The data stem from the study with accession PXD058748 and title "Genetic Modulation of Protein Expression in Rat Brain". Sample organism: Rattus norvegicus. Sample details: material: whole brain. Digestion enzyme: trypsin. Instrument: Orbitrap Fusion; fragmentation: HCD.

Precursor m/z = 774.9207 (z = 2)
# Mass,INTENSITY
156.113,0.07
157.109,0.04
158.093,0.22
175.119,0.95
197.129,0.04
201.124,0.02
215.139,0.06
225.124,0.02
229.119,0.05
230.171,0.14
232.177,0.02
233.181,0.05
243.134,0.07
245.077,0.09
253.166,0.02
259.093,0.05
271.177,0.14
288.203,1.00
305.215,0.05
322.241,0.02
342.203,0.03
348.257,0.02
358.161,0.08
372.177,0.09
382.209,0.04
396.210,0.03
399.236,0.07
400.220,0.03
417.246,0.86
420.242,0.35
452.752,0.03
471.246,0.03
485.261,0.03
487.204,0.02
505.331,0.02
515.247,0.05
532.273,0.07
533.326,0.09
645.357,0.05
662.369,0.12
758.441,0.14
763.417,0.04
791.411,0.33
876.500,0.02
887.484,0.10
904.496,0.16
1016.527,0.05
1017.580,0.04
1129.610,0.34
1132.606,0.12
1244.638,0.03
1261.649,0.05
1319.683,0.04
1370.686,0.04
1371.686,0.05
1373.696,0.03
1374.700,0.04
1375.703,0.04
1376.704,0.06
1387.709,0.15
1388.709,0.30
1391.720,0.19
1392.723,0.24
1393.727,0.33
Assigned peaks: y1 175.119 | y2 288.203 | y3 417.246 | y4 532.273 | y5 645.357 | y6 758.441 | y7 887.484 | y8 1016.527 | y9 1129.610 | b1 420.242 | b2 533.326 | b3 662.369 | b4 791.411 | b5 904.496 | b6 1017.580 | b7 1132.606 | b8 1261.649 | y1-H2O 157.109 | y1-NH3 158.093 | y2-NH3 271.177 | y3-H2O 399.236 | y3-NH3 400.220 | y4-NH3 515.247 | a2 505.331 | a4 763.417 | a5 876.500 | internal ID-CO 201.124 | internal IE-CO 215.139 | internal IE-H2O 225.124 | internal ID 229.119 | internal IE 243.134 | internal DE 245.077 | internal EE 259.093 | internal IID 342.203 | internal IDE 358.161 | internal IEE 372.177 | internal EIID 471.246 | internal IEEI 485.261 | whole tag 305.215
Proposed peptide: [TMTpro]-DIEEIIDELR - strong
Calculated mass: 1547.8367 Da | Precursor error: -6.4 ppm | Share of listed intensity explained: 75% | Bond coverage: 9 of 9 | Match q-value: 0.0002 | Protein's organism: Rattus norvegicus | Measured neutral mass: 1547.827 Da